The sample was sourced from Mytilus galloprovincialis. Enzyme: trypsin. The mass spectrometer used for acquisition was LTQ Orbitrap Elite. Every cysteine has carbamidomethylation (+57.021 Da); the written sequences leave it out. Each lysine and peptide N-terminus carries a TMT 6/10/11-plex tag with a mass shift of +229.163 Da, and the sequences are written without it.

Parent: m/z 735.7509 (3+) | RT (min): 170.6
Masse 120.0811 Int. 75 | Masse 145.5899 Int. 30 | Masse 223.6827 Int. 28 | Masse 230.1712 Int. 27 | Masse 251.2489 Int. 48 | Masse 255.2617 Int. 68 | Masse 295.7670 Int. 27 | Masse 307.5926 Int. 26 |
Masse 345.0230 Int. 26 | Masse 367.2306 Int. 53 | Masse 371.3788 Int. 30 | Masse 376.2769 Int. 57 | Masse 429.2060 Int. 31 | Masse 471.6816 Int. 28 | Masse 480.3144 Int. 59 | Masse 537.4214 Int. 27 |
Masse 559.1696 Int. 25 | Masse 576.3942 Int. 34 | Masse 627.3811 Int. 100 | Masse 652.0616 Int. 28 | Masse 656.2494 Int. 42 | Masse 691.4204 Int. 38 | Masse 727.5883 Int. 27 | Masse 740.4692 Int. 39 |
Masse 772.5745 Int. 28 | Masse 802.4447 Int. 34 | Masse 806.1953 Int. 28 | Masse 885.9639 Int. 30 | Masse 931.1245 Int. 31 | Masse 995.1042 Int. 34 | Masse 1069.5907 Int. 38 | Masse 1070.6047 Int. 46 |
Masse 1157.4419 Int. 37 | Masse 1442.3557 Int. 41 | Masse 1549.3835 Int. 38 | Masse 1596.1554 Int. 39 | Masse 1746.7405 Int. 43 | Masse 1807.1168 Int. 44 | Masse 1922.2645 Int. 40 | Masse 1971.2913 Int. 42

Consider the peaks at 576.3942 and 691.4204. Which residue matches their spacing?
Spacing 115.0262 -> aspartate (D), residue mass 115.0269.

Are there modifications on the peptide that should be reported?
No, there is none to report.

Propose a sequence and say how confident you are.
{"HLFLVDDFNALDSIK": 0.99}

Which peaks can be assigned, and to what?
376.28 → y1
576.39 → y3
691.42 → y4
367.23 → b1
480.31 → b2
627.38 → b3
740.47 → b4
1069.59 → b7
120.08 → imm(F)
230.17 → tag ion

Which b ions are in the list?
b1, b2, b3, b4 and b7.

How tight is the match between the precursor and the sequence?
m/z calculated: 735.7488. Resulting error: +2.8 ppm.

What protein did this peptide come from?
VWFA domain-containing protein (MGAL_10B006511, A0A8B6CSF4), residues 723 to 737.